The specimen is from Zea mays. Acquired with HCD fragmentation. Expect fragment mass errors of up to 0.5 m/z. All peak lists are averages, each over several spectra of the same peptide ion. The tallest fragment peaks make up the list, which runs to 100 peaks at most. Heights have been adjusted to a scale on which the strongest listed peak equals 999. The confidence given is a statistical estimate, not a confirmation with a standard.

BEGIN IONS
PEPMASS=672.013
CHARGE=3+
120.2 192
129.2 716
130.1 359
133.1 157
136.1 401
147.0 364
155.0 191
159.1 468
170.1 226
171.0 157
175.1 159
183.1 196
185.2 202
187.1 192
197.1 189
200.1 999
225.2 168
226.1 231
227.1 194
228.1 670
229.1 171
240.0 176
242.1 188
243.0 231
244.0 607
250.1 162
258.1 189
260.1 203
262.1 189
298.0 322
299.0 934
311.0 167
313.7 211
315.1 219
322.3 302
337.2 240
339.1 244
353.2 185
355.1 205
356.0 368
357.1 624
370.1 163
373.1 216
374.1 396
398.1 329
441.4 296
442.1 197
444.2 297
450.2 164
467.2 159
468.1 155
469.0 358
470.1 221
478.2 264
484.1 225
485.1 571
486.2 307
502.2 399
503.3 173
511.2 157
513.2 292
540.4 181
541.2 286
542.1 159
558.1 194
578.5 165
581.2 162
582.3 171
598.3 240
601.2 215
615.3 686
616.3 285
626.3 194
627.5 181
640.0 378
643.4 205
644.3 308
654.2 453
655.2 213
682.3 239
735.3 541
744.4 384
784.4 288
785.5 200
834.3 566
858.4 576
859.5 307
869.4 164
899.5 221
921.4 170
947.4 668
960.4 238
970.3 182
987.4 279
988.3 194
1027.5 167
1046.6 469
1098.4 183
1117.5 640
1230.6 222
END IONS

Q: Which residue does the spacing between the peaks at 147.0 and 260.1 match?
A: Gap: 113.1 | Match: leucine or isoleucine (L/I) | Residue mass: 113.1

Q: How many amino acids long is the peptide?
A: 16 residues long.

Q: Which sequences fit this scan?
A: {"WKENILDQENELQNIK": "99%"}

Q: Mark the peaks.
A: 615.3 [y5], 858.4 [y7], 159.1 [imm(W)], 654.2 [b5-NH3], 502.2 [y4], 374.1 [y3], 744.4 [y6], 147.0 [y1], 859.5 [y7 iso1], 444.2 [b3], 784.4 [b6], 616.3 [y5 iso1], 987.4 [y8], 598.3 [y5-NH3], 1230.6 [y10], 899.5 [b7], 315.1 [b2], 655.2 [b5-NH3 iso1], 260.1 [y2], 558.1 [y9++ or b4], 988.3 [y8 iso1], 503.3 [y4 iso1], 1027.5 [b8], 450.2 [b7++]

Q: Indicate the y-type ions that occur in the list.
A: y1, y2, y3, y4, y5, y6, y7, y8 and y10.

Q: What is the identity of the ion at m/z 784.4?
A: You are looking at b6 at m/z 784.4, which corresponds to the first 6 residues (WKENIL), charge 1+.